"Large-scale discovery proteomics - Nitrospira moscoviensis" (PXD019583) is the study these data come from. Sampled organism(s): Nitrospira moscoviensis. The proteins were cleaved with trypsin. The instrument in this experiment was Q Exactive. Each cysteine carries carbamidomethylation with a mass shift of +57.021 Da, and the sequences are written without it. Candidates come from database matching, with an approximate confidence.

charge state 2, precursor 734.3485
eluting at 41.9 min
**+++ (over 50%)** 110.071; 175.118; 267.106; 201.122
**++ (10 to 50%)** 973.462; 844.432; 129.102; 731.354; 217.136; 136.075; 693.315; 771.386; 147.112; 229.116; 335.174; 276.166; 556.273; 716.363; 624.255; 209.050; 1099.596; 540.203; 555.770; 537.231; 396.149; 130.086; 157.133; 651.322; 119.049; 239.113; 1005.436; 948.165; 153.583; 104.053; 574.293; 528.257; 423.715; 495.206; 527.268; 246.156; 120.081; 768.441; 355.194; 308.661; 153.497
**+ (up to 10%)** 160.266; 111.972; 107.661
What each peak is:
y1 175.118
y2 246.156
y5 527.268
y7 731.354
y8 844.432
y9 973.462
y10^2+ 555.770
b2 229.116
b4 495.206
b5 624.255
a2 201.122
int(EHE) 396.149
immonium H 110.071
immonium F 120.081
y10^2+ M+1 556.273
Top candidate: DIEHELGFSHGAR
Match probability: 0.99
Modified residues: none | Error: -5.3 ppm | Source protein: Lipoprotein-releasing system, transmembrane protein LolC (lolC, A0A0K2GDK8) | Location: 261-273 | Protein's organism: Nitrospira moscoviensis | Order not shown by the fragments: D1-I2, G7-F8, S9-G11